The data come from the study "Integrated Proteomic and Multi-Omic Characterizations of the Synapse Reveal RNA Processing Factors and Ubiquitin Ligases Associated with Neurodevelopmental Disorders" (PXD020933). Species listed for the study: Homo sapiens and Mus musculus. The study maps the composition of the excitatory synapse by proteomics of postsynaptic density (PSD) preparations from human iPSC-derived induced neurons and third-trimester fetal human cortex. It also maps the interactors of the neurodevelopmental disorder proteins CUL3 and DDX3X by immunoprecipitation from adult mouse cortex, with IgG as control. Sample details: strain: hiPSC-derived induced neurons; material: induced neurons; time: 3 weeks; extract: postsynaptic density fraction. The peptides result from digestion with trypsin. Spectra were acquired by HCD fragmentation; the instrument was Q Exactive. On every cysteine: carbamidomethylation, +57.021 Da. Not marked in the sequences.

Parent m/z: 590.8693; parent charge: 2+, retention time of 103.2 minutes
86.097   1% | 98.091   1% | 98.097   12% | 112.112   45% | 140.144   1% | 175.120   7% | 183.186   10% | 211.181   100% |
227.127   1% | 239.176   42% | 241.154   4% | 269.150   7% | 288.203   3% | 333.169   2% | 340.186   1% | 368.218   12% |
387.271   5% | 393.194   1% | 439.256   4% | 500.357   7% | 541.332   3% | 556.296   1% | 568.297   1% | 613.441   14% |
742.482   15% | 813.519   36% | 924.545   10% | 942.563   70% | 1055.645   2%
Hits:
1. (+26)-VLEAELLVLR, probability 0.80
2. none of these, probability 0.20
Observed mass: 1179.724 Da
Identified fragments: 175.120 -> y1; 288.203 -> y2; 387.271 -> y3; 500.357 -> y4; 613.441 -> y5; 742.482 -> y6; 813.519 -> y7; 942.563 -> y8; 1055.645 -> y9; 239.176 -> b2; 368.218 -> b3; 439.256 -> b4; 568.297 -> b5; 924.545 -> y8-H2O; 98.097 -> a1; 211.181 -> a2; 86.097 -> Imm-L/I